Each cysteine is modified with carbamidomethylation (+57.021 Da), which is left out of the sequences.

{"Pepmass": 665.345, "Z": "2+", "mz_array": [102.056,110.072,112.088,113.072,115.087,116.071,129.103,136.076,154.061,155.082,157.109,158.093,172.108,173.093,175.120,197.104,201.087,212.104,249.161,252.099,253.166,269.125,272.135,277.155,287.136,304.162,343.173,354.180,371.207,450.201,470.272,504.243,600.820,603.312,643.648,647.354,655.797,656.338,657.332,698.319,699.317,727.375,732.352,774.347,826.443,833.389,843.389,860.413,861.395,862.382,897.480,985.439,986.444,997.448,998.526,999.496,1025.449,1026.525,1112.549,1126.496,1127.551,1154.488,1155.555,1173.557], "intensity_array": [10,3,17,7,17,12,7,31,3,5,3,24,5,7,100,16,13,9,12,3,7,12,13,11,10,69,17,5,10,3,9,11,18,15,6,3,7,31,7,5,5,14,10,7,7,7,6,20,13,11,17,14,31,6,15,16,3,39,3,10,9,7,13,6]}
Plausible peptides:
  EAIRQEVAEER (confidence 99%)
Calculated monoisotopic mass: 1328.6684 Da
Intensity explained: 57%
Backbone bonds with an ion: 9 of 10
Organism: Neurospora crassa
Measured neutral mass: 1328.675 Da
Order taken from the database: I3-R4
Annotation: 102.056 a1, 112.088 Imm-R-NH3, 157.109 y1-H2O, 158.093 y1-NH3, 173.093 a2, 175.120 y1, 201.087 b2, 287.136 y2-NH3, 304.162 y2, 470.272 b4, 504.243 y4, 600.820 y10^2+, 603.312 y5, 656.338 p-H2O^2+, 727.375 b6, 732.352 y6, 826.443 b7, 843.389 y7-NH3, 860.413 y7, 897.480 b8, 998.526 a9, 999.496 y8-NH3, 1026.525 b9, 1155.555 b10

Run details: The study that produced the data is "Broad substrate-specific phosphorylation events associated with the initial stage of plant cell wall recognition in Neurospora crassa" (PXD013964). The sample analysed here came from Neurospora crassa. The sample: strain: FGSC 2489; genotype: wild type; medium: Vogel's salts, pre-grown on 2% sucrose; treatment: cellobiose; dose: 0.5%; time: 2 minute. The digestion used trypsin. Acquisition instrument: Q Exactive.